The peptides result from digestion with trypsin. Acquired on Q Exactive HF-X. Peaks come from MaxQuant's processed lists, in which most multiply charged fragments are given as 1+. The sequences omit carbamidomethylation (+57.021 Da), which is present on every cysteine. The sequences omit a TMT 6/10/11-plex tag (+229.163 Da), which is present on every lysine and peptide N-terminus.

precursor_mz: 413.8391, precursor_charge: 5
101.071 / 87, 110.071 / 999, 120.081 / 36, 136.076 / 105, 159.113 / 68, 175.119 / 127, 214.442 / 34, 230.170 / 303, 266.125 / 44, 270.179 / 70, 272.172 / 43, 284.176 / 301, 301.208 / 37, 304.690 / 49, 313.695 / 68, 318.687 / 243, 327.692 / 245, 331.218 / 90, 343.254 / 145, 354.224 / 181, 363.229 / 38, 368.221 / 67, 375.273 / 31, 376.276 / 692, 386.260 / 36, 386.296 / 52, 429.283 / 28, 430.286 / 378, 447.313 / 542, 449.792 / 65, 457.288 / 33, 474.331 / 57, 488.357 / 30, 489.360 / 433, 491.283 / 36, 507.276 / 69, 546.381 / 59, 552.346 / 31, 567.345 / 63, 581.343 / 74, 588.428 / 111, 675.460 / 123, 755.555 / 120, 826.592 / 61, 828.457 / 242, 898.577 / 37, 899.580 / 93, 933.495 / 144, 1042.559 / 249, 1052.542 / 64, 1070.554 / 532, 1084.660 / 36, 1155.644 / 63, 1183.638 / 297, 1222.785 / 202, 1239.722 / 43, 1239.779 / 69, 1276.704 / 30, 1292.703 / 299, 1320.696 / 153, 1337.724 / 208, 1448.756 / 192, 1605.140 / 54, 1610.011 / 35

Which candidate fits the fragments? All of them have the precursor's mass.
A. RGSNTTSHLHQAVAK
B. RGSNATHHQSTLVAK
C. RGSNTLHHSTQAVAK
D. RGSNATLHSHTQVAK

A; RGSNTTSHLHQAVAK.

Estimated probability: 99%
Identified fragments: 376.28 y1, 447.31 y2, 546.38 y3, 933.50 b7, 1070.55 b8, 1183.64 b9, 1320.70 b10, 1448.76 b11, 430.29 y2-NH3, 828.46 b6-H2O, 1052.54 b8-H2O, 1042.56 a8, 1155.64 a9, 1292.70 a10, 266.13 internal HQ, 101.07 imm. Q, 110.07 imm. H, 230.17 whole tag